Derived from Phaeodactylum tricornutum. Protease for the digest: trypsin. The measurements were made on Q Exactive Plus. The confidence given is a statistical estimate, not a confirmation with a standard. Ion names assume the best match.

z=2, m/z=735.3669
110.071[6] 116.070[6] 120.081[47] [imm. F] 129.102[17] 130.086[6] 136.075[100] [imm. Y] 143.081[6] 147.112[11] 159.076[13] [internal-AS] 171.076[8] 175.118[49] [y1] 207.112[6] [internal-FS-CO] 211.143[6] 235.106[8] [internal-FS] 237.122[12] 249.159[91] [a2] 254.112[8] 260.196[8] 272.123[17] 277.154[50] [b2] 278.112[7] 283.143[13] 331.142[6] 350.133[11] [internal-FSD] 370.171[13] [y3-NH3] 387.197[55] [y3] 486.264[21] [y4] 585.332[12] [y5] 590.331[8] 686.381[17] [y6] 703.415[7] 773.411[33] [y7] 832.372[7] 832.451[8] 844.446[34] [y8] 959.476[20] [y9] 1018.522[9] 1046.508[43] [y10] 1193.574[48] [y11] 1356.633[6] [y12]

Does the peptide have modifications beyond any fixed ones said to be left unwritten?
None to report.

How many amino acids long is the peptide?
13 residues in total.

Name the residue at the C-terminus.
That is arginine (R).

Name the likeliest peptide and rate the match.
- IYFSDASTVVPDR (confidence 99%)

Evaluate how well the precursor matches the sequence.
The computed m/z is 735.3672; the error is therefore -0.4 ppm.

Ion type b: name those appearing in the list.
b2.